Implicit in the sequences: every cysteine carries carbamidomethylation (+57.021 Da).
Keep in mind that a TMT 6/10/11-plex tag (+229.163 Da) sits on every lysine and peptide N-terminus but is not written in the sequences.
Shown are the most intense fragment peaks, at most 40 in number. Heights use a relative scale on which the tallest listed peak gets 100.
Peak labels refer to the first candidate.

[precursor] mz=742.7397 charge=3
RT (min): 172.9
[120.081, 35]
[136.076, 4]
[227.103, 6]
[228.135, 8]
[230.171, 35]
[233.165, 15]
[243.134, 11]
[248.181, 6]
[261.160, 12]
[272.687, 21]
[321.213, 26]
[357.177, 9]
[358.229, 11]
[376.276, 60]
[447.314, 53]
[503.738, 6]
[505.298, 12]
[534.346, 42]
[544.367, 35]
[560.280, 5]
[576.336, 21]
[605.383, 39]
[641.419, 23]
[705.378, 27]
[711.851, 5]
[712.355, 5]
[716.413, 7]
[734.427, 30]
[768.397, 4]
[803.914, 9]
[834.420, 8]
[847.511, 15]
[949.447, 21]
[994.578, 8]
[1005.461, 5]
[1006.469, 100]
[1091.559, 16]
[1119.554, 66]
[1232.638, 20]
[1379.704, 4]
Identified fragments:
376.28: y1 +K
447.31: y2 +A
534.35: y3 +S
605.38: y4 +A
734.43: y5 +E
847.51: y6 +L
994.58: y7 +F
358.23: b1 +Q
505.30: b2 +F
576.34: b3 +A
705.38: b4 +E
834.42: b5 +E
949.45: b6 +N(deam)
1006.47: b7 +G
1119.55: b8 +L
1232.64: b9 +L
1379.70: b10 +F
716.41: y5-H2O
1091.56: a8
233.17: internal LF-CO
243.13: internal LE
261.16: internal LF
120.08: immonium F
230.17: intact tag
ID: QFAEEN(deam)GLLFLEASAK
Reliability: confident
Other possibilities: none in contention
PTMs: deamidation on N6
Elemental formula: C96[13C]8H162N20[15N]2O31
Precursor error: -0.6 ppm
Explained intensity: 79%
Bond coverage: 15 of 15
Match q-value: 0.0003
Protein: Ras-related protein Rab-14 (RAB14, P61106)
Position in protein: 141-156
Neutral mass: 2225.197 Da
Residues whose order the peaks leave open: none

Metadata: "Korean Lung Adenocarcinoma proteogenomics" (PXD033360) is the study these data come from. Source species: Homo sapiens. Recorded for this sample: material: lung tissue; clinical group: never-smoker lung adenocarcinoma without EGFR or ALK alteration; extract: tryptic peptides, high-pH reversed-phase fraction, global proteome; fraction: 9. For digestion, trypsin was used. Spectra from Q Exactive, fragmentation method HCD.